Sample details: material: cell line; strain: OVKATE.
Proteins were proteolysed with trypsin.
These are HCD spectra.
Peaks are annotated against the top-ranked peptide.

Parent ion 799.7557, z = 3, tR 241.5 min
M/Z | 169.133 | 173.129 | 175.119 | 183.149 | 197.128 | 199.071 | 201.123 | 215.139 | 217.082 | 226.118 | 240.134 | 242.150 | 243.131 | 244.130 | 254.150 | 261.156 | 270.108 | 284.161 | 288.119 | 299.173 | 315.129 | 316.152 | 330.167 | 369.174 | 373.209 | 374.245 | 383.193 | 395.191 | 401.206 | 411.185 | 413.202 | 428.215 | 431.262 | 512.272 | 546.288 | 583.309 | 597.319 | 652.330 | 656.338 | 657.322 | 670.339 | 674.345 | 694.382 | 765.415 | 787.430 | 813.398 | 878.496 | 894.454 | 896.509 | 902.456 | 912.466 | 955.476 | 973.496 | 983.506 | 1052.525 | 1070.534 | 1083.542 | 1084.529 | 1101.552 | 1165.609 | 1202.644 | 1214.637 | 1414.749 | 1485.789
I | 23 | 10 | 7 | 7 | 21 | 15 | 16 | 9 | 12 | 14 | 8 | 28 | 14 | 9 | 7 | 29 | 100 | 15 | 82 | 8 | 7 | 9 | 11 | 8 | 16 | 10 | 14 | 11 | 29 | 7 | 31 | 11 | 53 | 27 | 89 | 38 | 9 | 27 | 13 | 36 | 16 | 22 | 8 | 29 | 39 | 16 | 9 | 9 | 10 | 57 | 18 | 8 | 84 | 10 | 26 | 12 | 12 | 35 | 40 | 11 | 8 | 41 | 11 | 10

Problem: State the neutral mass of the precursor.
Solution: The m/z less the proton mass (1.00728), all multiplied by 3, is 2396.245 Da.

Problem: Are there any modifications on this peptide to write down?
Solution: Yep: deamidation on N19.

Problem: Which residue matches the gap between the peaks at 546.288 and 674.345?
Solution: The difference is 128.057, which corresponds to glutamine (Q), residue mass 128.059.

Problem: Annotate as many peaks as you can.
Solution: 261.156 is y2 +NK, 431.262 is y4 +GL, 546.288 is y5 +N[Deamidated], 674.345 is y6 +Q, 787.430 is y7 +L, 902.456 is y8 +D, 973.496 is y9 +A, 1101.552 is y10 +Q, 1214.637 is y11 +L, 1414.749 is y13 +SI, 1485.789 is y14 +A, 288.119 is b3 +ASE, 401.206 is b4 +L, 597.319 is b6 +PV, 813.398 is b8 +SE, 912.466 is b9 +V, 983.506 is b10 +A, 1070.534 is b11 +S, 244.130 is y2-NH3, 657.322 is y6-NH3, 955.476 is y9-H2O, 1083.542 is y10-H2O, 1084.529 is y10-NH3, 270.108 is b3-H2O, 383.193 is b4-H2O, 894.454 is b9-H2O, 1052.525 is b11-H2O, 1165.609 is b12-H2O, 373.209 is a4, 169.133 is internal PV-CO, 173.129 is internal SI-CO, 197.128 is internal PV, 199.071 is internal SE-H2O, 201.123 is internal SI, 215.139 is internal EL-CO, 217.082 is internal SE, 242.150 is internal LQ, 243.131 is internal EL, 284.161 is internal PVS, 315.129 is internal QAD, 316.152 is internal VSE, 330.167 is internal SEL, 413.202 is internal PVSE, 428.215 is internal LQAD, 512.272 is internal PVSEV, 583.309 is internal PVSEVA

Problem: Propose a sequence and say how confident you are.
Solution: ASELPVSEVASILQADLQN[Deamidated]GLNK
Reliability: 0.99

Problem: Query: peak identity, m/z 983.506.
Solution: m/z: 983.506 | Ion: b10 | Description: the first 10 residues (ASELPVSEVA), charge 1+

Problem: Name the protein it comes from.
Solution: Calcium-transporting ATPase type 2C member 1 (ATP2C1, P98194), residues 26 to 48.

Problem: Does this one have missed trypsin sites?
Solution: No site was missed.